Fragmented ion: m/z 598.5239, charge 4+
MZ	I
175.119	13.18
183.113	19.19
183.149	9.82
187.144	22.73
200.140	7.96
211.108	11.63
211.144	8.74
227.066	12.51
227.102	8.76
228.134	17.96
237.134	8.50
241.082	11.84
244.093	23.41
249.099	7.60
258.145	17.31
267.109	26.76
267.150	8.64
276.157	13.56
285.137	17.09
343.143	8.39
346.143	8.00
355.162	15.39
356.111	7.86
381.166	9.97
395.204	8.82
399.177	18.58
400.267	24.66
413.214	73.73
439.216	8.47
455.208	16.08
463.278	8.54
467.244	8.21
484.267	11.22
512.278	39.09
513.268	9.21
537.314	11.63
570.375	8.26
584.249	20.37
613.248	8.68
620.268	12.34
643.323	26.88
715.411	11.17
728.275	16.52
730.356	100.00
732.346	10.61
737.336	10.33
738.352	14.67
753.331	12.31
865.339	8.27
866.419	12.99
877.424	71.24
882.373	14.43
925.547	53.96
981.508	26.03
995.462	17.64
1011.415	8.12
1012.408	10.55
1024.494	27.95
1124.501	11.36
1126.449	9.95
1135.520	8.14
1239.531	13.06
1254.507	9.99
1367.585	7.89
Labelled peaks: [(276.157, "y2"), (413.214, "y3"), (512.278, "y4"), (643.323, "y5"), (730.356, "y6"), (877.424, "y7"), (439.216, "y7++"), (1024.494, "y8"), (228.134, "b2"), (738.352, "b6"), (866.419, "b7"), (995.462, "b8"), (1124.501, "b9"), (1239.531, "b10"), (620.268, "b10++"), (1367.585, "b11"), (258.145, "y2-H2O"), (395.204, "y3-H2O"), (1135.520, "y9-NH3"), (211.108, "b2-NH3"), (200.140, "a2"), (227.102, "int. PE"), (237.134, "int. VH"), (244.093, "int. DQ"), (249.099, "int. HE-H2O"), (267.109, "int. HE"), (285.137, "int. FH"), (355.162, "int. PEQ"), (399.177, "int. NFH"), (455.208, "int. SMVH"), (613.248, "int. PEQEE"), (728.275, "int. PEQEED")]
Peptide candidates:
1. LNFHPEQEEDQFFSMVHEK (0.99)
Mods: none
Formula: C107H151N27O34S
Calculated monoisotopic mass: 2390.0637 Da
Error: +1.1 ppm
Explained intensity: 62%
Bonds covered: 13 of 18
Protein: FAST kinase domain-containing protein 4 (Tbrg4, Q91YM4)
Position in protein: 377-395
Species: Mus musculus
Measured neutral mass: 2390.066 Da

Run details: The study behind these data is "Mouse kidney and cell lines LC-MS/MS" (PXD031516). Organism of origin: Mus musculus. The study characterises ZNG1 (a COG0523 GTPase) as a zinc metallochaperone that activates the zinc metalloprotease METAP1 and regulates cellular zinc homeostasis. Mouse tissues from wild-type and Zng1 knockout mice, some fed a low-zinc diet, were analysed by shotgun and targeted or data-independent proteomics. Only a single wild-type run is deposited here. Proteins were digested with trypsin. These are HCD spectra.